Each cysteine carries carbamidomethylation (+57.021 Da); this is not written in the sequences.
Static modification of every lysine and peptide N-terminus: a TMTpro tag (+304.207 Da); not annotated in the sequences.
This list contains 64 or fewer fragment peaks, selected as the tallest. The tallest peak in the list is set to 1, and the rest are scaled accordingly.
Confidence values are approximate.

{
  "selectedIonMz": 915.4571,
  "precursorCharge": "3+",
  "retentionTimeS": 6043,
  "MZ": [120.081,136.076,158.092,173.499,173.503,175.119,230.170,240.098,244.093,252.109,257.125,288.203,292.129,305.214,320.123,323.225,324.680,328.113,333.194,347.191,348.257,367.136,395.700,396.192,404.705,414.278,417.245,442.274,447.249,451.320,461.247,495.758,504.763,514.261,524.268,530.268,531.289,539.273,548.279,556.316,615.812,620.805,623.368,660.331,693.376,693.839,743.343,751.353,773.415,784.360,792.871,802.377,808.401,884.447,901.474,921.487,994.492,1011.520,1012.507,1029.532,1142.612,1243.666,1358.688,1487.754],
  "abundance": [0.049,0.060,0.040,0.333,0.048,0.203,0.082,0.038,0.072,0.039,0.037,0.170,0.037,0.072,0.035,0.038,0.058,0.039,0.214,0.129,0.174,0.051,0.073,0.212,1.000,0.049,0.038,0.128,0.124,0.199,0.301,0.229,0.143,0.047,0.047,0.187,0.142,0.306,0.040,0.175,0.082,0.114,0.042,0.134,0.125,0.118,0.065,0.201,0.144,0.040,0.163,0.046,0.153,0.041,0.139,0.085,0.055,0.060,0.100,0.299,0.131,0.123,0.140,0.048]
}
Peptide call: HNHDLSSYQDTIQQLENELR
Reliability: 0.99
Modified residues: only the fixed ones | Elemental formula: C110[13C]7H183N33[15N]2O41 | Error: +0.3 ppm | Bond coverage: 18 of 19 | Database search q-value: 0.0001 | Protein match: Neurofilament medium polypeptide (Nefm, P12839) | Protein positions: 351-370 | Order not shown by the fragments: Y8-Q9
Matched peaks: 175.119 -> y1 +R, 288.203 -> y2 +L, 417.245 -> y3 +E, 531.289 -> y4 +N, 660.331 -> y5 +E, 773.415 -> y6 +L, 901.474 -> y7 +Q, 1029.532 -> y8 +Q, 1142.612 -> y9 +I, 1243.666 -> y10 +T, 1358.688 -> y11 +D, 442.274 -> b1 +H, 556.316 -> b2 +N, 693.376 -> b3 +H, 347.191 -> b3++, 808.401 -> b4 +D, 404.705 -> b4++, 921.487 -> b5 +L, 461.247 -> b5++, 504.763 -> b6++ +S, 548.279 -> b7++ +S, 693.839 -> b9++ +YQ, 751.353 -> b10++ +D, 158.092 -> y1-NH3, 514.261 -> y4-NH3, 884.447 -> y7-NH3, 1011.520 -> y8-H2O, 1012.507 -> y8-NH3, 395.700 -> b4-H2O++, 396.192 -> b4-NH3++, 495.758 -> b6-H2O++, 539.273 -> b7-H2O++, 620.805 -> b8-H2O++, 792.871 -> b11-H2O++, 414.278 -> a1, 244.093 -> QD internal, 252.109 -> NH internal, 257.125 -> QQ internal, 292.129 -> YQ internal, 367.136 -> NHD internal, 136.076 -> Y immonium, 305.214 -> tag ion

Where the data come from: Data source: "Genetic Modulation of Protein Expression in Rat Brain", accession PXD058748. Species sampled: Rattus norvegicus. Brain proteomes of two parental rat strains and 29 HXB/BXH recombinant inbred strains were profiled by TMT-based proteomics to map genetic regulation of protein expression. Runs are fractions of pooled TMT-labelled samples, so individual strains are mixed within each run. Enzyme: trypsin. Fragmentation: HCD; instrument: Orbitrap Fusion.